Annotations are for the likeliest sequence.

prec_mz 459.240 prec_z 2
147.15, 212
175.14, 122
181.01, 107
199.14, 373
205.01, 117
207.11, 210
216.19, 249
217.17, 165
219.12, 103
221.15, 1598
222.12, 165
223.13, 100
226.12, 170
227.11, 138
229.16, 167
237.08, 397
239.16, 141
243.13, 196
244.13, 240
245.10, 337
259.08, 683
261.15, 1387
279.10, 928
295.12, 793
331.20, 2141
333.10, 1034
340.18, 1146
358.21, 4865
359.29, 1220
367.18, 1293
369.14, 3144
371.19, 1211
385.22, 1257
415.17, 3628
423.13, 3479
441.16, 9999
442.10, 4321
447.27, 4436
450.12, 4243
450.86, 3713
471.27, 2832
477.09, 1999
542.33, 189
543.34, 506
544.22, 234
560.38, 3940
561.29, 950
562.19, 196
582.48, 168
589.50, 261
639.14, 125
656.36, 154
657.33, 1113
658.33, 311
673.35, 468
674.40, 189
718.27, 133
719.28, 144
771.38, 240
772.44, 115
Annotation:
y1 +K	147.15
y2 +N	261.15
y3 +W	447.27
y4 +L	560.38
y5 +L	673.35
b2 +(fo)-DT	245.10
b3 +L	358.21
b4 +L	471.27
b5 +W	657.33
b6 +N	771.38
y2-NH3	244.13
y4-NH3	543.34
b3-H2O	340.18
p-H2O++	450.12
b3 isotope	359.29
y4-NH3 isotope	544.22
y4 isotope	561.29
b5 isotope	658.33
y5 isotope	674.40
b6 isotope	772.44
ID: (fo)-DTLLWNK, probability 70%; or DT(fo)LLWNK, probability 20%
Localization is not certain.
Species: Saccharomyces cerevisiae
Observed mass: 916.465 Da

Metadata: Origin (species): Saccharomyces cerevisiae. Sample conditions: material: Snf2-GFP affinity purification; extract: GFP nanobody pull-down, in-gel trypsin digest. The peptides come from proteins digested with trypsin. Tandem mass spectra were obtained on Orbitrap Fusion. MS2 resolution: low (0.5 m/z tolerance).